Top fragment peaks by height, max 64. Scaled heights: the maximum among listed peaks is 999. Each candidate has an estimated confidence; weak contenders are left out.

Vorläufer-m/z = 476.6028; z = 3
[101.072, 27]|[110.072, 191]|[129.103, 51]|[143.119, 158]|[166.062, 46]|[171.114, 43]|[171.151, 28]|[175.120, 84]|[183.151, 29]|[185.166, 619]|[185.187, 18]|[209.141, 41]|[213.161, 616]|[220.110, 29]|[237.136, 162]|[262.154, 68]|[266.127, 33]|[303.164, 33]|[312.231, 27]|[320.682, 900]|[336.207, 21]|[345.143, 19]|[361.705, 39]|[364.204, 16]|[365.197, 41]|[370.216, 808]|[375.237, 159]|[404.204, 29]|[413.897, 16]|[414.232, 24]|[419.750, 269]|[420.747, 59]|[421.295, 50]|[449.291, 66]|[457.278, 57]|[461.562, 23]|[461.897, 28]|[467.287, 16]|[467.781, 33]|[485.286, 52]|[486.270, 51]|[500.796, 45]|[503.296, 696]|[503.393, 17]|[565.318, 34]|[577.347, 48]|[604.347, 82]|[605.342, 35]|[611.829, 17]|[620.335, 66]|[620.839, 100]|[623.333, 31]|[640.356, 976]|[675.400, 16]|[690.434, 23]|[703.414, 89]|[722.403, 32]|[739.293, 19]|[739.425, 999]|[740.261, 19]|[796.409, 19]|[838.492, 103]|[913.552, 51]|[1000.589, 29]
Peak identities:
| m/z | ion |
|---|---|
| 503.296 | y4 |
| 604.347 | y5 +T |
| 703.414 | y6 +V |
| 913.552 | y8 +PI |
| 457.278 | y8^2+ |
| 1000.589 | y9 +S |
| 500.796 | y9^2+ |
| 565.318 | y10^2+ +E |
| 171.114 | b2 +AV |
| 129.103 | y1-H2O |
| 485.286 | y4-H2O |
| 486.270 | y4-NH3 |
| 620.335 | y11-H2O^2+ |
| 620.839 | y11-NH3^2+ |
| 143.119 | a2 |
| 101.072 | Imm-Q |
Likeliest peptide: AVQESPIVTERAK
Confidence: 99%
Mass error: +6.0 ppm; Explained intensity: 19%; Cleavages seen: 7 of 12; Source protein: Alanine--tRNA ligase (alaS, A0A8S0WYL7); Protein's organism: Acididesulfobacillus acetoxydans; Observed mass: 1426.787 Da; Residues whose order the peaks leave open: A1-V2, P6-I7, E10-K13
Another precursor seems to contribute: LVVHQLSR, charge 2, m/z 476.29; its peaks: y1 175.120, b2 213.161, y2 262.154, b3 312.231, y3 375.237, b4 449.291, b5 577.347, y5 640.356, b6 690.434, y6 739.425, y7 838.492

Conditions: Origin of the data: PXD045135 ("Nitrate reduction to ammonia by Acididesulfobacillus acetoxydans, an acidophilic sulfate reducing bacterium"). Origin (species): Acididesulfobacillus acetoxydans. Digested with trypsin. How were the spectra acquired? On Orbitrap Exploris 480, using HCD.